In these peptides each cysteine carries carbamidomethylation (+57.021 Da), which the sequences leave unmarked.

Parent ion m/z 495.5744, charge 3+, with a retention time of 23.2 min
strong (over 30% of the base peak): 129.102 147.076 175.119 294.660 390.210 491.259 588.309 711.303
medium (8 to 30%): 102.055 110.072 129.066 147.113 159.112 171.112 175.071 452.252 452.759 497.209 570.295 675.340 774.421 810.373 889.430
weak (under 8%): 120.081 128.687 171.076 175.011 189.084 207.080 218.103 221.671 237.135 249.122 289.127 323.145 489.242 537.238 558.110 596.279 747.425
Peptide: SSGQHVDVSPTSQR [secure]
Precursor error: -0.1 ppm
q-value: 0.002
Source protein: Aconitate hydratase, mitochondrial (ACO2, Q99798)
Location: 551-564
Specificity: one end was not made by the enzyme
Residues the ladder does not order: G3-H5, S12-Q13
Peak identities:
imm. H 110.072
a2 147.076
b2 175.071
y1 175.119
internal HV 237.135
y5++ 294.660
internal GQH 323.145
y3 390.210
y4 491.259
b5 497.209
y5-H2O 570.295
y5 588.309
b6 596.279
y6 675.340
b7 711.303
y7 774.421
b8 810.373
y8 889.430

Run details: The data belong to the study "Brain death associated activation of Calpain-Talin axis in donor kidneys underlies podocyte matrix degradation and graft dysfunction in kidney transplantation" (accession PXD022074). organism=Homo sapiens. Conditions of this sample: run type: fraction series; material: kidney cortex biopsy, pooled; fraction: gel slice 09. Protease for the digest: trypsin. The mass spectrometer was Q Exactive HF.